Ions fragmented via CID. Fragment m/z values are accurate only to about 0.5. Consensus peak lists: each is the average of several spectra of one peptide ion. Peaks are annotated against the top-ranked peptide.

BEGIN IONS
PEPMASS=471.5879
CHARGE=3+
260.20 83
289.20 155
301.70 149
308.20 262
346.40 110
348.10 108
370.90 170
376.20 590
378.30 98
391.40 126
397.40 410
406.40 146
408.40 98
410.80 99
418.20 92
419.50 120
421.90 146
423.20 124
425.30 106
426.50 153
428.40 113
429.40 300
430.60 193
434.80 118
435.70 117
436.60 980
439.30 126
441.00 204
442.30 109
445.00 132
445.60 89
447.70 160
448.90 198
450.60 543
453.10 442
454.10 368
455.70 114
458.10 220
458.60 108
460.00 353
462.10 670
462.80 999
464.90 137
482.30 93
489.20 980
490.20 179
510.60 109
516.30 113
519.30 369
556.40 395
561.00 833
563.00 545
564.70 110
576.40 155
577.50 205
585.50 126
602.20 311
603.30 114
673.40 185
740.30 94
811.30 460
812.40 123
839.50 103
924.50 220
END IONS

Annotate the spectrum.
mz,ion
289.20,y2
370.90,b7^2+
376.20,y3
397.40,b8-H2O^2+
406.40,b8^2+
429.40,y8^2+
462.80,b9^2+
489.20,y4
490.20,y4 isotope
519.30,b10^2+
556.40,b5
563.00,b11^2+
602.20,y5
603.30,y5 isotope
673.40,y6
740.30,b7
811.30,b8
812.40,b8 isotope
924.50,b9

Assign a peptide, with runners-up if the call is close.
  LQDAQPSAIISNR: 99%